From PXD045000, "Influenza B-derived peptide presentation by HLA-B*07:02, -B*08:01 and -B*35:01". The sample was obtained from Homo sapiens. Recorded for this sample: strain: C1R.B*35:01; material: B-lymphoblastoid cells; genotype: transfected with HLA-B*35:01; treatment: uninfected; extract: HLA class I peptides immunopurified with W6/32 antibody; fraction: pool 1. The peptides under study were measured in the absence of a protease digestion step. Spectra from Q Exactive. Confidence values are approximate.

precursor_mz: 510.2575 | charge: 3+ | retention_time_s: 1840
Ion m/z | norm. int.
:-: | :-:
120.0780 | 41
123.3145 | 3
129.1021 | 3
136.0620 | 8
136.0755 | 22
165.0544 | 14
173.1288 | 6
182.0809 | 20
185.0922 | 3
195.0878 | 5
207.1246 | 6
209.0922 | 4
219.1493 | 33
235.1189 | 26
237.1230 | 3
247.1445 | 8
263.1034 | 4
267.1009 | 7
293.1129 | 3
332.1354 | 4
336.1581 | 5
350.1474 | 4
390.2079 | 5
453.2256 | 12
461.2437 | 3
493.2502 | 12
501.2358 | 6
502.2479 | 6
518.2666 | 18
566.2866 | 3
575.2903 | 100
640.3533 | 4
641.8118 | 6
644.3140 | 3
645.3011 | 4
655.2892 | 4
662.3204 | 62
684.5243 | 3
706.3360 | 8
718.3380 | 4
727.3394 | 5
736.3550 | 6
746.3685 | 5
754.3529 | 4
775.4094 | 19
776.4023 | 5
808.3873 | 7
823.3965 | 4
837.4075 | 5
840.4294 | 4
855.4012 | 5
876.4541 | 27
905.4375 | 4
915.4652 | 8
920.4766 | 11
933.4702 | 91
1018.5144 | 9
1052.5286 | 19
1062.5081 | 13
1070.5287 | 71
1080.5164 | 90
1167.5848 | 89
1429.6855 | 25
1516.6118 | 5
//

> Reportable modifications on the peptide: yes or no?
No, there is none to report.

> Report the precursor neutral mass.
Evaluating 3 × (m/z − 1.00728) gives 1527.751 Da.

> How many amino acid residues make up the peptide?
Residues: 15.

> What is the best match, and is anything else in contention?
#1 VFDPHGTLSGGARSQ: 0.99

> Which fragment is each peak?
390.2079: y3 +RSQ
461.2437: y4 +A
518.2666: y5 +G
575.2903: y6 +G
662.3204: y7 +S
775.4094: y8 +L
876.4541: y9 +T
933.4702: y10 +G
1070.5287: y11 +H
1167.5848: y12 +P
641.8118: y13^2+ +D
1429.6855: y14 +F
247.1445: b2 +VF
754.3529: b7
501.2358: y5-NH3
644.3140: y7-H2O
645.3011: y7-NH3
915.4652: y10-H2O
1052.5286: y11-H2O
706.3360: y14-H2O^2+
219.1493: a2
195.0878: int HG
207.1246: int PH-CO
235.1189: int PH
263.1034: int FD
350.1474: int DPH
120.0780: imm. F